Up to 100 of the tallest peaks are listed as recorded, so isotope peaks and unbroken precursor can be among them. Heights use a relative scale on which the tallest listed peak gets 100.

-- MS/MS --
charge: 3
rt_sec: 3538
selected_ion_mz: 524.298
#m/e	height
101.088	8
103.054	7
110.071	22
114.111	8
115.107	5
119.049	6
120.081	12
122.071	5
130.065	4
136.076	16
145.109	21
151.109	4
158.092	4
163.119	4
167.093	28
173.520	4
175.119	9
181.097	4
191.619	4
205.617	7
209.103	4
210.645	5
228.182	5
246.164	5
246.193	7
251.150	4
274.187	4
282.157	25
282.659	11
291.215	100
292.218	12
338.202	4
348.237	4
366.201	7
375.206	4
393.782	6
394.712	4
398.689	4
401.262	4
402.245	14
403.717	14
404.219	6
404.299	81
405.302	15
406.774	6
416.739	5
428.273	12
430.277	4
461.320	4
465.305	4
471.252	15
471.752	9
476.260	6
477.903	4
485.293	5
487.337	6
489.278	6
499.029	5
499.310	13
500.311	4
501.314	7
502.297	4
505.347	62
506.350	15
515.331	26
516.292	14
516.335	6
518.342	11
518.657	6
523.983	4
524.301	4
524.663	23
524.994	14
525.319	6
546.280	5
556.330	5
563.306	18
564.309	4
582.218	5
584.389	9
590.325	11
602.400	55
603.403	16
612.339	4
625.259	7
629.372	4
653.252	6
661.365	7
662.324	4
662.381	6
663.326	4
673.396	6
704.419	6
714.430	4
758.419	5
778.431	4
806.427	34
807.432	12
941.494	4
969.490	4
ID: [+144.1021]-RFDVSGYPTLK[+144.1021] (confidence 50%); else [+144.1021]-RFDVSGYPTIK[+144.1021] (confidence 50%)
The I/L forms fit the peaks equally well.
Interpreted peaks (first sequence):
114.111	reporter ion
115.107	reporter ion
120.081	F immonium
136.076	Y immonium
145.109	whole tag
151.109	b_1 2+
274.187	y_1-NH3
282.157	b_3 2+
282.659	b_3 2+ iso1
291.215	y_1
292.218	y_1 iso1
366.201	b_5-H2O 2+
375.206	b_5 2+
394.712	b_6-H2O 2+
403.717	b_6 2+
404.219	b_6 2+ iso1
404.299	y_2
405.302	y_2 iso1
487.337	y_3-H2O
505.347	y_3
506.350	y_3 iso1
524.301	precursor 3+
546.280	b_3-NH3
563.306	b_3
564.309	b_3 iso1
584.389	y_4-H2O
602.400	y_4
603.403	y_4 iso1
778.431	a_6
806.427	b_6
807.432	b_6 iso1
941.494	a_7
969.490	b_7

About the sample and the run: Material from Homo sapiens was analysed. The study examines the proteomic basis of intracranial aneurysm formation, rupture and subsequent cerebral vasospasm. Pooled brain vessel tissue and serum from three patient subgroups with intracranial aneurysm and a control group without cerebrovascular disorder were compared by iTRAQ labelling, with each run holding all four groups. Conditions of this sample: material: brain vessel tissue; groups in itraq mix: control and three intracranial aneurysm subgroups (pooled). Digestion of the proteins employed trypsin. Fragmentation was carried out by HCD, with LTQ Orbitrap as the instrument.